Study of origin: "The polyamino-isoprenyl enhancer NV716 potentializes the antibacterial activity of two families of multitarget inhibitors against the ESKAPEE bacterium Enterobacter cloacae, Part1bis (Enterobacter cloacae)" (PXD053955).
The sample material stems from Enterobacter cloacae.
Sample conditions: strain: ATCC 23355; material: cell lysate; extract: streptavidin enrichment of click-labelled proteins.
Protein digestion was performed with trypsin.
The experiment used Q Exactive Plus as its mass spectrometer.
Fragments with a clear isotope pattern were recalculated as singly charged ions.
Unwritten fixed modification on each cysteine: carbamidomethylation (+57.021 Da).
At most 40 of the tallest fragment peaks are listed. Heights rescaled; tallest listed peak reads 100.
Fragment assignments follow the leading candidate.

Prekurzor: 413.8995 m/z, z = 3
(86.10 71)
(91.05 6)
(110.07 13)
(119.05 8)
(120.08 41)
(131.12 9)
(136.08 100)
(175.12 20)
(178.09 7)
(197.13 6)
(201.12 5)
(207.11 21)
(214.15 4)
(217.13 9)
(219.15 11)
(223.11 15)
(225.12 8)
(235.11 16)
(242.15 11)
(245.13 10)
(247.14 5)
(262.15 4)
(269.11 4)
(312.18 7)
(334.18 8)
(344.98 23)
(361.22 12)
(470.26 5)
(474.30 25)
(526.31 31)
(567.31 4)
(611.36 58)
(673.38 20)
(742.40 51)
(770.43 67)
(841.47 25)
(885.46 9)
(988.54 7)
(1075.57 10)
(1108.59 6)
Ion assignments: 175.12 = y1 +R; 312.18 = y2 +H; 526.31 = y4 +IT; 673.38 = y5 +F; 770.43 = y6 +P; 885.46 = y7 +D; 242.15 = b2 +IQ; 470.26 = b4 +LD; 567.31 = b5 +P; 1108.59 = y9-H2O; 225.12 = b2-NH3; 214.15 = a2; 217.13 = internal PF-CO; 245.13 = internal PF; 86.10 = L/I immonium; 110.07 = H immonium; 120.08 = F immonium
Interpretation: IQLDPFITHR (0.99)
Modifications: none
Cleavages seen: 7 of 9
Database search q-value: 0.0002
Observed mass: 1238.677 Da
Residues the ladder does not order: I1-Q2, I7-T8